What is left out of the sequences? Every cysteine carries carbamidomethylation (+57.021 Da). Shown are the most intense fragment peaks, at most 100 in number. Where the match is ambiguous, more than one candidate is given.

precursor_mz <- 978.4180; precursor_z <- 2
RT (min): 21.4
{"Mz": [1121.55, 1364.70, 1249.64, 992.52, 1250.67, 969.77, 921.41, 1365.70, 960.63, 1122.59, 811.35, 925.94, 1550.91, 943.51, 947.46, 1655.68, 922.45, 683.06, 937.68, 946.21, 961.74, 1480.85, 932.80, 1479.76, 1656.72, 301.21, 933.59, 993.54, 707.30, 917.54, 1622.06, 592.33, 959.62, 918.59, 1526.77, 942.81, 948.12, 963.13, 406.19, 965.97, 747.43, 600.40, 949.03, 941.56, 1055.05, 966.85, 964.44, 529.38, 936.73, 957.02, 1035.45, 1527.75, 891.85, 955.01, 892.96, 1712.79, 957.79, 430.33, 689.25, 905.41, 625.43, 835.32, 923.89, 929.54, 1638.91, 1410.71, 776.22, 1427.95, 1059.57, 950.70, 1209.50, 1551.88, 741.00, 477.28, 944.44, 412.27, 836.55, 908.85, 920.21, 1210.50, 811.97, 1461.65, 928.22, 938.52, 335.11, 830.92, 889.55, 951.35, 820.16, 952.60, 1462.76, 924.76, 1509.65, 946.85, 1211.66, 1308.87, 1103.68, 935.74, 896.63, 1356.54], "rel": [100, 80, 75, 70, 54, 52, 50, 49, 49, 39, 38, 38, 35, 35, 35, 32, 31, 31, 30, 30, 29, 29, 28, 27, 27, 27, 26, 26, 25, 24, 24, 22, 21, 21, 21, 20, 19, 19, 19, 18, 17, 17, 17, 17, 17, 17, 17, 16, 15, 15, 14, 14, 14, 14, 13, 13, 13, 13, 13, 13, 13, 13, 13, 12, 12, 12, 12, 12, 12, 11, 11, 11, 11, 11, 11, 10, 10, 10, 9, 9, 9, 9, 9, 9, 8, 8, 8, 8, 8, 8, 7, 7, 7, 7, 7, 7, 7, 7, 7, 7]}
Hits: none found
Neutral mass: 1954.821 Da

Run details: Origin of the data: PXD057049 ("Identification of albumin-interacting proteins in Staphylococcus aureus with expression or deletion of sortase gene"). The sample was taken from Staphylococcus aureus. Conditions of this sample: genotype: srtA deletion; treatment: albumin bait; extract: albumin pull-down. Cleavage enzyme: trypsin. Instrument used: LTQ Orbitrap Elite. Fragmentation used: CID. MS2 resolution: low (0.5 m/z tolerance).